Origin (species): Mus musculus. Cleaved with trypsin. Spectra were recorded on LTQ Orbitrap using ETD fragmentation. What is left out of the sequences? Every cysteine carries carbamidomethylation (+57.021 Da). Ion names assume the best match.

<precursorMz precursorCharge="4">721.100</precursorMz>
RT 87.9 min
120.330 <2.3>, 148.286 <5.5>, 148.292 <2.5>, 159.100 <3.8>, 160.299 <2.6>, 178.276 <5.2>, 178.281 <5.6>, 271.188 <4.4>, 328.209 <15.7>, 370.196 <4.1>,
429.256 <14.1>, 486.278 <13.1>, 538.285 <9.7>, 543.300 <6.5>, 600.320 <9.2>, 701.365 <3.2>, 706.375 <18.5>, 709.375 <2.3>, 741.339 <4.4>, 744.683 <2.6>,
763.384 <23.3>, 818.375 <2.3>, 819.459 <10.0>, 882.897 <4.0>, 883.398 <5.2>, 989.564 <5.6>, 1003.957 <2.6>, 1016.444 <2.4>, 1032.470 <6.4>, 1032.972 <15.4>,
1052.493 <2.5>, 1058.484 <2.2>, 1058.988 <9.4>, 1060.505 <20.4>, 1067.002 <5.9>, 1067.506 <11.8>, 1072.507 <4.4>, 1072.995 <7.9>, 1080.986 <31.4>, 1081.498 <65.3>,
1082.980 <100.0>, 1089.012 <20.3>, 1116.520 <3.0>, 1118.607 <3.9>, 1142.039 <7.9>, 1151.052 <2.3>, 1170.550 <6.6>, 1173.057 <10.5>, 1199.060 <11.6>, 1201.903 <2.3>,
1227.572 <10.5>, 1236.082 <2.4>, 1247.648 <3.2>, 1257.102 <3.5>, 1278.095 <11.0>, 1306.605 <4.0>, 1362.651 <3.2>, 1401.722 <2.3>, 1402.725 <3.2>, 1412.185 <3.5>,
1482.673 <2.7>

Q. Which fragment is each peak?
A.
159.10	z1
370.20	z3
538.29	z5
706.38	z7
819.46	z8
989.56	z10
1118.61	z11
1247.65	z12
1401.72	z14
701.37	z14²⁺
1060.51	z20²⁺
1142.04	z21²⁺
1170.55	z22²⁺
1199.06	z23²⁺
1227.57	z24²⁺
1278.10	z25²⁺
1306.61	z26²⁺
271.19	c2
328.21	c3
429.26	c4
486.28	c5
543.30	c6
600.32	c7
763.38	c8
741.34	c14²⁺
818.38	c16²⁺
882.90	c17²⁺
1003.96	c19²⁺
1032.47	c20²⁺
1089.01	c21²⁺
1173.06	c23²⁺
1257.10	c25²⁺
1362.65	c27²⁺
1402.73	z14+H
883.40	c17²⁺ 13C
1032.97	c20²⁺ 13C

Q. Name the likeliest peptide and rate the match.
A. RPGTGGGYRM(+15.99)DGWGGPEELGLAPAPNPR [98%]

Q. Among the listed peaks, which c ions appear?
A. c2, c3, c4, c5, c6, c7, c8, c14, c16, c17, c19, c20, c21, c23, c25 and c27.

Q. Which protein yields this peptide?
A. Protein shisa-7 (Shisa7, Q8C3Q5), residues 374 to 401.

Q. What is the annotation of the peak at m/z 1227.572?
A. Ion z24²⁺ is the peak at m/z 1227.572: the last 24 residues (GGGYRMDGWGGPEELGLAPAPNPR), charge 2+.